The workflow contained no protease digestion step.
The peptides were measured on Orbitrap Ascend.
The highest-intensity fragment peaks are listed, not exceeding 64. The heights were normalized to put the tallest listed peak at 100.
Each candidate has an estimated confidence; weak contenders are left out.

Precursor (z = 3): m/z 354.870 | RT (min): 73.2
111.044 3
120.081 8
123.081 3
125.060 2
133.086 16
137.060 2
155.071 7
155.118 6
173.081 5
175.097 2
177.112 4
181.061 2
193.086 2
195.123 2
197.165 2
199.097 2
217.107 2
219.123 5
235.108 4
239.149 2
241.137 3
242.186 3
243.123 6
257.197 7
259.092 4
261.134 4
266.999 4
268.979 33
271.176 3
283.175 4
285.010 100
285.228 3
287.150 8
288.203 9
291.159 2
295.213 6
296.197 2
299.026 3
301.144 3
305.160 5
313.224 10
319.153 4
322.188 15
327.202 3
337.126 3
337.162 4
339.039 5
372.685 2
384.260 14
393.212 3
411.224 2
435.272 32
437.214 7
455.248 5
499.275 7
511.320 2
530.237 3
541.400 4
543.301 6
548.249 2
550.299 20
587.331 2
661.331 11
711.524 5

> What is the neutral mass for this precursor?
Multiplying (m/z − 1.00728) by 3 gives a neutral mass of 1061.588 Da.

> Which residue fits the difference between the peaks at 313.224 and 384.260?
The gap amounts to 71.036; the matching residue is alanine (A) at residue mass 71.037.

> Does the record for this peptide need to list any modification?
None.

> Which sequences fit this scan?
- KLAAEDFRL (prob. 0.99)

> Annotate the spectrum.
435.272	y3
550.299	y4
384.260	b4
661.331	y5-H2O
313.224	b3
288.203	y2
120.081	immonium F
295.213	b3-H2O
271.176	y2-NH3
285.228	a3
242.186	b2
296.197	b3-NH3
548.249	EDFR internal

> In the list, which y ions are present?
y2, y3 and y4.

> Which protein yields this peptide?
Keratin, type I cytoskeletal 20 (KRT20, P35900), residues 149 to 157.

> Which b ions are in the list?
b2, b3 and b4.

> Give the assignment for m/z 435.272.
m/z 435.272: y3, the last 3 residues (FRL), charge 1+.